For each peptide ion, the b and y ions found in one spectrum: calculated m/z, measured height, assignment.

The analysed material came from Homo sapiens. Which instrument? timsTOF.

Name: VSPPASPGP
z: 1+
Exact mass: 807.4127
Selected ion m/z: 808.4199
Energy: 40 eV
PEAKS
270.145 = 72 "y3"
284.160 = 100 "b3"
357.177 = 60 "y4"
381.213 = 28 "b4"
428.214 = 81 "y5"
452.250 = 8 "b5"
525.267 = 94 "y6"
693.357 = 98 "b8"

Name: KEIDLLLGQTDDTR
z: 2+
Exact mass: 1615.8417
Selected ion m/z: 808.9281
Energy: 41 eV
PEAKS
258.145 = 100 "b2"
276.167 = 67 "y2"
371.229 = 69 "b3"
486.256 = 49 "b4"
599.340 = 63 "b5"
712.424 = 78 "b6"
792.348 = 84 "y7"
825.508 = 44 "b7"
882.529 = 36 "b8"
905.432 = 83 "y8"
1018.516 = 10 "y9"
1131.600 = 53 "y10"
1246.627 = 9 "y11"
1341.690 = 19 "b12"
1359.711 = 41 "y12"
1488.754 = 54 "y13"

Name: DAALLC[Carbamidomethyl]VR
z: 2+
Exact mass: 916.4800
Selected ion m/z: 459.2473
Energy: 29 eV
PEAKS
187.071 = 36 "b2"
258.108 = 61 "b3"
434.218 = 47 "y3"
547.302 = 100 "y4"
660.386 = 65 "y5"
731.423 = 26 "y6"

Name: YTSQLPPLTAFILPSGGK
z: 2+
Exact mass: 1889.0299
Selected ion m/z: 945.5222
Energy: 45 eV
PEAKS
445.241 = 25 "y5"
593.293 = 25 "b5"
671.409 = 67 "y7"
690.346 = 65 "b6"
787.398 = 98 "b7"
1072.567 = 100 "b10"
1297.751 = 49 "y13"
1445.804 = 46 "b13"

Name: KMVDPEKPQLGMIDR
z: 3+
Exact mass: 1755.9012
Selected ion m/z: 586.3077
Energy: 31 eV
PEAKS
260.143 = 18 "b2"
359.211 = 60 "b3"
403.230 = 43 "y3"
463.244 = 10 "b8^2+"
465.247 = 37 "y8^2+"
474.238 = 53 "b4"
527.273 = 21 "b9^2+"
529.295 = 43 "y9^2+"
534.270 = 7 "y4"
571.291 = 6 "b5"
583.816 = 25 "b10^2+"
591.292 = 57 "y5"
612.326 = 20 "b11^2+"
642.342 = 100 "y11^2+"
699.856 = 33 "y12^2+"
700.333 = 47 "b6"
704.376 = 48 "y6"
749.390 = 49 "y13^2+"
814.910 = 47 "y14^2+"
828.428 = 25 "b7"
832.435 = 16 "y7"
929.487 = 94 "y8"
1053.540 = 15 "b9"
1057.582 = 17 "y9"
1186.625 = 25 "y10"
1283.678 = 13 "y11"

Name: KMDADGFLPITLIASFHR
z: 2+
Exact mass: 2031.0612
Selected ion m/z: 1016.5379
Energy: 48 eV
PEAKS
446.207 = 84 "b4"
765.324 = 100 "b7"
843.484 = 48 "y7"
944.531 = 47 "y8"
1057.615 = 48 "y9"
1189.592 = 82 "b11"
1267.752 = 32 "y11"

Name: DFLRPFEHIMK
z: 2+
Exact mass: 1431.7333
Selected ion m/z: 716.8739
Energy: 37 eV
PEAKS
528.296 = 60 "y4"
657.339 = 100 "y5"
804.407 = 83 "y6"
901.460 = 46 "y7"
905.452 = 41 "b7"
1042.510 = 57 "b8"
1155.595 = 26 "b9"

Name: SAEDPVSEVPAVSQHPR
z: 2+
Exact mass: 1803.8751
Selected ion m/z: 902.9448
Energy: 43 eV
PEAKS
272.172 = 100 "y2"
403.146 = 69 "b4"
686.299 = 60 "b7"
723.390 = 46 "y6"
891.480 = 84 "y8"
914.410 = 91 "b9"
990.548 = 81 "y9"
1119.591 = 59 "y10"

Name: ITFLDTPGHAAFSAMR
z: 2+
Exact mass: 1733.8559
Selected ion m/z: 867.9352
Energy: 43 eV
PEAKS
306.159 = 83 "y2"
475.292 = 76 "b4"
590.318 = 54 "b5"
611.297 = 57 "y5"
682.334 = 34 "y6"
691.366 = 20 "b6"
753.371 = 58 "y7"
845.440 = 58 "b8"
890.430 = 49 "y8"
947.452 = 100 "y9"
1044.504 = 54 "y10"
1053.536 = 29 "b10"
1145.552 = 61 "y11"
1260.579 = 34 "y12"
1358.674 = 39 "b13"
1373.663 = 62 "y13"

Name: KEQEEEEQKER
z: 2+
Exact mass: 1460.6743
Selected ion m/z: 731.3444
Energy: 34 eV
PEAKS
515.246 = 60 "b4"
560.315 = 86 "y4"
644.289 = 83 "b5"
689.358 = 48 "y5"
818.400 = 14 "y6"
947.443 = 100 "y7"
1076.485 = 56 "y8"
1333.587 = 81 "y10"